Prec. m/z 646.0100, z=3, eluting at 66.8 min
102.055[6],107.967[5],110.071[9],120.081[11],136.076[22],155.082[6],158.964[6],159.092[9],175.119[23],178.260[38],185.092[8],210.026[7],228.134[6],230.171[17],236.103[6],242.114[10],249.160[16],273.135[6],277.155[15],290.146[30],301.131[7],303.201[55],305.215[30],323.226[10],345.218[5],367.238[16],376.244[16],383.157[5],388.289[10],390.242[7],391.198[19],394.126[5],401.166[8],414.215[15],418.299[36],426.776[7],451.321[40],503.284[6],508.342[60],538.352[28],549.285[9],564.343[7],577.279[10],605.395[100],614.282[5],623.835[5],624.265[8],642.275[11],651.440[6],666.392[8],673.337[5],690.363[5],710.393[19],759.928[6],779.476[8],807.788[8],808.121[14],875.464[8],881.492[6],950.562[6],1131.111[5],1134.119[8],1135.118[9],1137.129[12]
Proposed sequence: YLNWLPGSPSSEPGK(+304.21) (0.99)
PTMs: a TMTpro tag on K15 | Formula: C83[13C]7H135N19[15N]2O26 | Monoisotopic mass: 1935.0063 Da | Protein: Macrophage mannose receptor 1 (Mrc1, Q61830) | Protein positions: 300-314 | Neutral mass: 1935.008 Da | Stretches of unproven order: Y1-L2, P6-S8, P9-E12
Peak annotations:
- 451.321: y1
- 508.342: y2
- 605.395: y3
- 303.201: y3++
- 503.284: y7++
- 623.835: y10++
- 277.155: b2
- 391.198: b3
- 577.279: b4
- 690.363: b5
- 673.337: b5-NH3
- 249.160: a2
- 549.285: a4
- 242.114: int. PGS
- 401.166: int. PSSE
- 414.215: int. LNW
- 102.055: immonium E
- 136.076: immonium Y
- 159.092: immonium W
- 305.215: cleaved tag

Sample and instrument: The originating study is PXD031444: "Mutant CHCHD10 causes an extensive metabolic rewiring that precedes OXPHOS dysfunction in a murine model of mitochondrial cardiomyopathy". Sample organism: Mus musculus. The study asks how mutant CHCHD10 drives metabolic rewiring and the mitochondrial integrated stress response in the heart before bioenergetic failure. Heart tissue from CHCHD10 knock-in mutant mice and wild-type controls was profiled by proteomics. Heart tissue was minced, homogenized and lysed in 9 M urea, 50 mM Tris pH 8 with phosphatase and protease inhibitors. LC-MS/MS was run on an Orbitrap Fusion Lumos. Recorded for this sample: material: heart. Proteins were digested with trypsin. The peptide ions were fragmented by HCD; the mass spectrometer was Orbitrap Fusion Lumos.